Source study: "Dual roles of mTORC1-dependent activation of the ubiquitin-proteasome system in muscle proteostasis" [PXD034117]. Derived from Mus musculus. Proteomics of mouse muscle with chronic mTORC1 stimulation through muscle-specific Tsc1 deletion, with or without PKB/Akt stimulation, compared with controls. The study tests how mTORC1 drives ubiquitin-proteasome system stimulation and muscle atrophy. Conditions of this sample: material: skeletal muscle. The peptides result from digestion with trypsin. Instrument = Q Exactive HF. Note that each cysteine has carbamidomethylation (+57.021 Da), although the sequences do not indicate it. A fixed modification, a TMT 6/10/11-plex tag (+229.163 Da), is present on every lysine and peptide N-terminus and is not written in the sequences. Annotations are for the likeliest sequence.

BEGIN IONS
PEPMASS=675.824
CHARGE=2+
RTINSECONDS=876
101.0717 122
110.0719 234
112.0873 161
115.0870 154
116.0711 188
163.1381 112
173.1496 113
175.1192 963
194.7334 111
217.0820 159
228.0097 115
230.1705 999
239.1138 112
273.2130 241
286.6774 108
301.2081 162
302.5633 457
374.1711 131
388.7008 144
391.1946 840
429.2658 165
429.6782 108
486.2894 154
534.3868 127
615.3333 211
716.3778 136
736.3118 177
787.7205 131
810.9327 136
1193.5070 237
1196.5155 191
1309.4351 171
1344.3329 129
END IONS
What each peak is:
175.12 → y1
391.19 → y3
736.31 → y6
301.21 → b1
429.27 → b2
486.29 → b3
615.33 → b4
716.38 → b5
374.17 → y3-17
273.21 → a1
217.08 → internal SE
101.07 → Imm-Q
112.09 → Imm-R-17
230.17 → intact tag
Putative IDs:
1) AQGETEDSER - very high, 99%
Calculated mass: 1349.6262 Da
Cleavages seen: 7 of 9
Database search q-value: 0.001
Source protein: Mediator of RNA polymerase II transcription subunit 1 (Med1, Q925J9)
Species: Mus musculus
Precursor neutral mass: 1349.633 Da
Order not shown by the fragments: E6-D7, S8-E9